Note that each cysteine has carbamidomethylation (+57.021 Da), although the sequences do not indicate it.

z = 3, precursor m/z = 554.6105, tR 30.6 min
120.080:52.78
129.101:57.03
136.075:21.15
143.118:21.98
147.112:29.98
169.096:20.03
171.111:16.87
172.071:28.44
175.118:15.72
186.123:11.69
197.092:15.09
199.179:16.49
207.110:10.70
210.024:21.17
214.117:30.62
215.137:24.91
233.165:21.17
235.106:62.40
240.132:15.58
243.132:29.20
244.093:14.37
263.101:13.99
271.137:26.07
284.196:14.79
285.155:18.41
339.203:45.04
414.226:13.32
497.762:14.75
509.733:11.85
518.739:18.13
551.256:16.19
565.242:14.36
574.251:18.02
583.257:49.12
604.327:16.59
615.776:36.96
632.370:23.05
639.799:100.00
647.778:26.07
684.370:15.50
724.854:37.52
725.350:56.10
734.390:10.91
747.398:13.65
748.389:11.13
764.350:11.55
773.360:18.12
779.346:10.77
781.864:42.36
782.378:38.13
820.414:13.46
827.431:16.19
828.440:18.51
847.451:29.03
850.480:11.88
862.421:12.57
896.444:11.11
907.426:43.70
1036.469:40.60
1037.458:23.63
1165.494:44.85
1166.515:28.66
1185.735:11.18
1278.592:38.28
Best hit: VNGILEECDTLRDK
ID confidence: 99%
PTMs: only the fixed ones; Theoretical neutral mass: 1660.8090 Da; Precursor mass error: +0.4 ppm; Bonds covered: 10 of 13; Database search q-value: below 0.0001; Order taken from the database: T10-D13
Fragment ions:
120.080:52.78 <unassigned>
129.101:57.03 <y1-H2O>
136.075:21.15 <unassigned>
143.118:21.98 <unassigned>
147.112:29.98 <y1>
169.096:20.03 <unassigned>
171.111:16.87 <unassigned>
172.071:28.44 <unassigned>
175.118:15.72 <unassigned>
186.123:11.69 <a2>
197.092:15.09 <b2-NH3>
199.179:16.49 <unassigned>
207.110:10.70 <unassigned>
210.024:21.17 <unassigned>
214.117:30.62 <b2>
215.137:24.91 <unassigned>
233.165:21.17 <unassigned>
235.106:62.40 <unassigned>
240.132:15.58 <unassigned>
243.132:29.20 <unassigned>
244.093:14.37 <unassigned>
263.101:13.99 <unassigned>
271.137:26.07 <b3>
284.196:14.79 <internal GIL>
285.155:18.41 <internal NGI>
339.203:45.04 <unassigned>
414.226:13.32 <unassigned>
497.762:14.75 <unassigned>
509.733:11.85 <y8-H2O²⁺>
518.739:18.13 <y8²⁺>
551.256:16.19 <unassigned>
565.242:14.36 <unassigned>
574.251:18.02 <y9-H2O²⁺>
583.257:49.12 <y9²⁺>
604.327:16.59 <unassigned>
615.776:36.96 <unassigned>
632.370:23.05 <y5>
639.799:100.00 <y10²⁺>
647.778:26.07 <unassigned>
684.370:15.50 <unassigned>
724.854:37.52 <y12²⁺>
725.350:56.10 <y12²⁺ M+1>
734.390:10.91 <unassigned>
747.398:13.65 <y6>
748.389:11.13 <unassigned>
764.350:11.55 <unassigned>
773.360:18.12 <y13-NH3²⁺>
779.346:10.77 <unassigned>
781.864:42.36 <y13²⁺>
782.378:38.13 <unassigned>
820.414:13.46 <unassigned>
827.431:16.19 <unassigned>
828.440:18.51 <unassigned>
847.451:29.03 <unassigned>
850.480:11.88 <unassigned>
862.421:12.57 <unassigned>
896.444:11.11 <unassigned>
907.426:43.70 <y7>
1036.469:40.60 <y8>
1037.458:23.63 <unassigned>
1165.494:44.85 <y9>
1166.515:28.66 <unassigned>
1185.735:11.18 <unassigned>
1278.592:38.28 <y10>

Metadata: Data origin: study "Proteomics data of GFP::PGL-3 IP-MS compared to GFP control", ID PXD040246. The sample is from Caenorhabditis elegans. Sample details: material: embryos; treatment: heat stress (26 °C); extract: GFP-Trap immunoprecipitation. Digested with trypsin. The spectra come from Orbitrap Exploris 480, and fragmentation was by HCD.